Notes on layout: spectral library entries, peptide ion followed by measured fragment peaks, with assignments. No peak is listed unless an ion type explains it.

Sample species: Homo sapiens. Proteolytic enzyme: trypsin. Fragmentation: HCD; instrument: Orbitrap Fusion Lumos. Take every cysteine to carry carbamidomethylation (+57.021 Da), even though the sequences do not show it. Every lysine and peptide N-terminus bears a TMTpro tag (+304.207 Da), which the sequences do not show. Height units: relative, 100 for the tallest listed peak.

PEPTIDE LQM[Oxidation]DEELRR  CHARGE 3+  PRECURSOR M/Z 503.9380
158.092 2 y1-NH3+
175.119 25 y1+
222.655 13 y3++
287.177 8 y4++
305.214 7 cleaved tag
314.194 3 y2-NH3+
342.693 5 y5-H2O++
351.698 36 y5++
390.303 5 a1+
409.211 6 y6++
418.299 21 b1+
427.277 4 y3-NH3+
444.304 4 y3+
482.605 100 parent-CH4SO+++
497.934 2 parent-H2O+++
518.362 5 a2+
528.277 2 EELR internal
546.357 13 b2+
556.319 7 y4-NH3+
573.346 3 y4+
629.394 2 b3-CH4SO+
659.340 3 b8-H2O++
685.362 4 y5-NH3+
702.387 6 y5+
744.420 11 b4-CH4SO+
800.389 5 y6-NH3+
808.418 3 b4+
817.414 2 y6+
900.451 3 y7-CH4SO+
1002.503 3 b6-CH4SO+
1028.510 2 y8-CH4SO+
Certainty: near certain

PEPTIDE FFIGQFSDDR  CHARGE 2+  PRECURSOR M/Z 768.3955
120.081 10 imm(F)
157.109 1 y1-H2O+
158.092 7 y1-NH3+
175.119 63 y1+
186.087 3 GQ internal
272.134 1 y2-H2O+
273.119 9 y2-NH3+
290.146 100 y2+
305.214 10 cleaved tag
387.162 2 y3-H2O+
388.146 3 y3-NH3+
405.173 3 y3+
424.288 12 a1+
446.240 2 FIGQ internal
452.283 33 b1+
465.161 2 FSDD internal
475.178 4 y4-NH3+
492.205 4 y4+
571.357 7 a2+
599.352 35 b2+
622.246 4 y5-NH3+
639.273 6 y5+
684.441 6 a3+
712.436 25 b3+
749.322 1 y6-H2O+
750.307 2 y6-NH3+
759.389 6 parent-H2O++
807.326 3 y7-NH3+
824.353 22 y7+
869.521 5 a5+
897.515 18 b5+
937.437 16 y8+
1016.588 3 a6+
1044.583 5 b6+
1066.492 2 y9-H2O+
1067.478 2 y9-NH3+
1084.505 27 y9+
1131.614 3 b7+
1246.642 18 b8+
Certainty: near certain